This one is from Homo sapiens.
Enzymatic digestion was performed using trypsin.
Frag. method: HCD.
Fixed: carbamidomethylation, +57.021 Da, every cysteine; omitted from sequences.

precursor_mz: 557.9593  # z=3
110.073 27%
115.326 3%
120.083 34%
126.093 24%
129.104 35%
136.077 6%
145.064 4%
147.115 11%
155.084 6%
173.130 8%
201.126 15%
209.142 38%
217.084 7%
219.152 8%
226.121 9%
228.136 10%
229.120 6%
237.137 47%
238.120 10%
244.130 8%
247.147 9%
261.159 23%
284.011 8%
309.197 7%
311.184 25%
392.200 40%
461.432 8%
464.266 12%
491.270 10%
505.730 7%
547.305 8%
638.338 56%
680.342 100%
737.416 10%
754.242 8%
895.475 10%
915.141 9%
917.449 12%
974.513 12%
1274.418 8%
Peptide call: [+42.0106]-HVGKTDPGTVFVMNK
Probability: 90%
Other possibilities: HVGK[+42.0106]TDPGTVFVMNK (confidence 10%)
Too few site-determining ions to place the modification firmly.
Molecular formula: C74H118N20O22S | Monoisotopic mass: 1670.8450 Da | Mass error: +6.6 ppm | Share of listed intensity explained: 66% | Protein: Large ribosomal subunit protein mL39 (MRPL39, Q9NYK5) | Position in protein: 69-83 | Order taken from the database: H1-K4, T5-D6, G8-T9
Peak labels (best match): 110.073 imm. H, 120.083 imm. F, 129.104 y1-H2O, 147.115 y1, 155.084 PG internal, 173.130 TV-CO internal, 201.126 TV internal, 217.084 TD internal, 219.152 VF-CO internal, 244.130 y2-NH3, 247.147 VF internal, 261.159 y2, 392.200 y3, 464.266 b4, 491.270 y4, 547.305 b5-H2O, 638.338 y5, 680.342 b6, 737.416 y6, 895.475 y8, 917.449 b9-H2O, 974.513 y9-H2O